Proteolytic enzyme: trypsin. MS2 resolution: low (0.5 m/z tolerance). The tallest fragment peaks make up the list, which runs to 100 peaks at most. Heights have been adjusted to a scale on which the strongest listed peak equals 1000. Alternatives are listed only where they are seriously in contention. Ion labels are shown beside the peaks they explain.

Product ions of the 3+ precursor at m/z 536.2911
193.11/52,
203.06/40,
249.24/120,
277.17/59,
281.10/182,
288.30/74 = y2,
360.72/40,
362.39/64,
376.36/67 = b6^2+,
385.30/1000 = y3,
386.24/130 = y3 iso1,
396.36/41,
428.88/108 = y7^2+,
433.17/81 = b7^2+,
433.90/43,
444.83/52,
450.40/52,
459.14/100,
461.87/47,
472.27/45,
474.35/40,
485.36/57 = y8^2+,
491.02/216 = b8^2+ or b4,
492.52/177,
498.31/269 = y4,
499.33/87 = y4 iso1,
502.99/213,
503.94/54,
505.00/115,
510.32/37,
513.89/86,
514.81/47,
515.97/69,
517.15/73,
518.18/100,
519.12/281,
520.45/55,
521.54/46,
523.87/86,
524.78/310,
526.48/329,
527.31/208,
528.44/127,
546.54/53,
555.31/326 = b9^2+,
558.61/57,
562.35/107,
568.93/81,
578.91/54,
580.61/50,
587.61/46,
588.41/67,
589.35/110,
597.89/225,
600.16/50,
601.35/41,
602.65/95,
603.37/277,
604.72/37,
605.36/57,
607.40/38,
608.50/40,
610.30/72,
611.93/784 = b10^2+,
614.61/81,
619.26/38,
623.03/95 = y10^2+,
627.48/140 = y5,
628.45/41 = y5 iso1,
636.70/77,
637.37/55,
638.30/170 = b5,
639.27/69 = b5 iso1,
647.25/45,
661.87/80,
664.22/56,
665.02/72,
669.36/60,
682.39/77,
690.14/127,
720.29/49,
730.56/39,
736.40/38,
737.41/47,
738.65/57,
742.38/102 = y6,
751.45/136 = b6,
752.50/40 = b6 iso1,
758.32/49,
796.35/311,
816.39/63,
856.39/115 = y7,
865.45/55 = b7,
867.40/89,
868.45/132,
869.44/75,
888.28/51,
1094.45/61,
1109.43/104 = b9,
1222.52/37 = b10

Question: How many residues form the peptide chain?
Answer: The peptide is 13 residues long.

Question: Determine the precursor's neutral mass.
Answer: (m/z − 1.00728) × 3 = 1605.851 Da.

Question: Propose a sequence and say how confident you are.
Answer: KSFQFLNDEIPIR - near certain, 99%

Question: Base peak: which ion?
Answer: You are looking at y3 at m/z 385.30, which corresponds to the last 3 residues (PIR), charge 1+.

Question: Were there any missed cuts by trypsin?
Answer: 1, after K1.